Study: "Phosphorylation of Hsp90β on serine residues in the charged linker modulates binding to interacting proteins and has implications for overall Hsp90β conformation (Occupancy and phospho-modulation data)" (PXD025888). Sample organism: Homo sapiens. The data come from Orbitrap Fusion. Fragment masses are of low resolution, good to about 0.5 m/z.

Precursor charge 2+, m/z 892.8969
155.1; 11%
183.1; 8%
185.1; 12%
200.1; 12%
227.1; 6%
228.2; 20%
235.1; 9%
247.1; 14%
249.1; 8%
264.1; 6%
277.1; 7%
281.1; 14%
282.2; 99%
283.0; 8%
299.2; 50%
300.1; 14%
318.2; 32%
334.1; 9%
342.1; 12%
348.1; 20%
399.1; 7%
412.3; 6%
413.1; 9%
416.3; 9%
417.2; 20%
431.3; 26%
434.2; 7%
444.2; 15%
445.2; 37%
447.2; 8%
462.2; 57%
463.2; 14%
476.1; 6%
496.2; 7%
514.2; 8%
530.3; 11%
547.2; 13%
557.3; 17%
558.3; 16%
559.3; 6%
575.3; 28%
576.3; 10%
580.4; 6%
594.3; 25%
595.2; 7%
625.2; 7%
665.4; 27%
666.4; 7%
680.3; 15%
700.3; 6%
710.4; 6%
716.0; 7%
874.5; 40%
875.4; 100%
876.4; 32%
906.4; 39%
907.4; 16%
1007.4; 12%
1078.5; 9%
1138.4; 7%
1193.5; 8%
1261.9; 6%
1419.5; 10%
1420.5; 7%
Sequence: YTTPEDATPEPGEDPR(+10)
ID confidence: 0.99
Runners-up: -
PTMs: a heavy SILAC label on R16; Formula: C69[13C]6H111N15[15N]4O31; Calculated mass: 1783.7776 Da; Error: +0.9 ppm; Share of listed intensity explained: 28%; Bonds covered: 8 of 15; From protein: Guanine nucleotide-binding protein G(s) subunit alpha isoforms short (GNAS, P63092); Location: 318-333; Protein's organism: Homo sapiens; Measured neutral mass: 1783.779 Da
Annotated peaks:
155.1; 11% [?]
183.1; 8% [?]
185.1; 12% [y1]
200.1; 12% [?]
227.1; 6% [?]
228.2; 20% [?]
235.1; 9% [?]
247.1; 14% [b2-H2O]
249.1; 8% [?]
264.1; 6% [y2-H2O]
277.1; 7% [?]
281.1; 14% [?]
282.2; 99% [y2]
283.0; 8% [?]
299.2; 50% [?]
300.1; 14% [?]
318.2; 32% [?]
334.1; 9% [?]
342.1; 12% [?]
348.1; 20% [b3-H2O]
399.1; 7% [?]
412.3; 6% [?]
413.1; 9% [?]
416.3; 9% [?]
417.2; 20% [?]
431.3; 26% [?]
434.2; 7% [?]
444.2; 15% [?]
445.2; 37% [b4-H2O]
447.2; 8% [?]
462.2; 57% [?]
463.2; 14% [?]
476.1; 6% [?]
496.2; 7% [?]
514.2; 8% [?]
530.3; 11% [?]
547.2; 13% [?]
557.3; 17% [?]
558.3; 16% [?]
559.3; 6% [?]
575.3; 28% [?]
576.3; 10% [?]
580.4; 6% [?]
594.3; 25% [?]
595.2; 7% [?]
625.2; 7% [?]
665.4; 27% [?]
666.4; 7% [?]
680.3; 15% [y6]
700.3; 6% [?]
710.4; 6% [y13^2]
716.0; 7% [?]
874.5; 40% [?]
875.4; 100% [?]
876.4; 32% [?]
906.4; 39% [y8]
907.4; 16% [y8+i]
1007.4; 12% [y9]
1078.5; 9% [y10]
1138.4; 7% [?]
1193.5; 8% [y11]
1261.9; 6% [?]
1419.5; 10% [y13]
1420.5; 7% [y13+i]